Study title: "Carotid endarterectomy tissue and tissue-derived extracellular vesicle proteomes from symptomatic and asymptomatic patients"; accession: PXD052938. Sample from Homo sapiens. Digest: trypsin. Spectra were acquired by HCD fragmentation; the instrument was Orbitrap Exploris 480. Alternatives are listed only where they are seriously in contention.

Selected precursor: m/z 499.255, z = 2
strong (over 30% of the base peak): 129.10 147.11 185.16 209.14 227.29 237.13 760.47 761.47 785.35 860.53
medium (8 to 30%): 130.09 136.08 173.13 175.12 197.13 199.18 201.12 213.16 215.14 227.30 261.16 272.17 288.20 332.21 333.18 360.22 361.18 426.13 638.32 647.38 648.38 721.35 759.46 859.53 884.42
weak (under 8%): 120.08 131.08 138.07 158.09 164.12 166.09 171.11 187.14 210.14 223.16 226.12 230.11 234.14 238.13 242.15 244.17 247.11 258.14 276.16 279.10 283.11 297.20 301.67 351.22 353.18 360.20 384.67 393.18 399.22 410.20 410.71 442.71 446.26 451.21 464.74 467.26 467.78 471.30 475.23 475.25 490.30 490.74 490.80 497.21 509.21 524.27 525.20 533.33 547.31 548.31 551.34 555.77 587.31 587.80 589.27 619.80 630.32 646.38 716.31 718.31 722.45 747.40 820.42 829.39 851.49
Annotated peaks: 147.11 is y1 +K, 234.14 is y2 +S, 638.32 is y5 +EFQ, 785.35 is y6 +M(ox), 393.18 is y6^2, 884.42 is y7 +V, 442.71 is y7^2, 213.16 is b2 +LV, 360.20 is b3 +M(ox), 129.10 is y1-H2O, 130.09 is y1-NH3, 721.35 is y6-CH4SO, 361.18 is y6-CH4SO^2, 384.67 is y6-NH3^2, 820.42 is y7-CH4SO, 410.71 is y7-CH4SO^2, 185.16 is a2, 467.26 is precursor-CH4SO^2, 490.74 is precursor-NH3^2, 120.08 is F immonium
Best candidate: LVM(ox)EFQSK, probability 0.98
PTMs: oxidation on M3
Formula: C44H72N10O14S
Calculated monoisotopic mass: 996.4950 Da
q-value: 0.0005
Organism: Homo sapiens
Residues whose order the peaks leave open: E4-Q6